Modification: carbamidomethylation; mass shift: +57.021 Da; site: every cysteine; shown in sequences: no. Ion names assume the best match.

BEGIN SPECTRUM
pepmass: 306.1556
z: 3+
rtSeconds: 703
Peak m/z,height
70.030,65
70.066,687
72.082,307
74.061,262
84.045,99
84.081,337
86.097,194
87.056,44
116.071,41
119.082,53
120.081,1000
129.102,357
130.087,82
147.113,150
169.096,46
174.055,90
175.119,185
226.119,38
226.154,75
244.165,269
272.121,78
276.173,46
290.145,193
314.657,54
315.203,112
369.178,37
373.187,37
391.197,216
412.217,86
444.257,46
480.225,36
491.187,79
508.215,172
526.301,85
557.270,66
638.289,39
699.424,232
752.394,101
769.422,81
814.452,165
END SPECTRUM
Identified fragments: 70.066 = immonium P | 74.061 = y1++ | 84.081 = immonium K-NH3 | 129.102 = y1-H2O | 130.087 = y1-NH3 | 147.113 = y1 | 226.154 = y2-H2O | 244.165 = y2 | 315.203 = y3 | 412.217 = y4-H2O
Rank 1: KWGDDAPK
Conf.: strong, 90%
Molecular formula: C41H61N11O13 | Intensity explained: 38% | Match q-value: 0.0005

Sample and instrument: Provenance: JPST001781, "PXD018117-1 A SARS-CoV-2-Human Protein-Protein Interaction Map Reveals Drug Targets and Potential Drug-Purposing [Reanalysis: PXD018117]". Proteolysis was carried out with trypsin. Acquisition was done on Q Exactive Plus.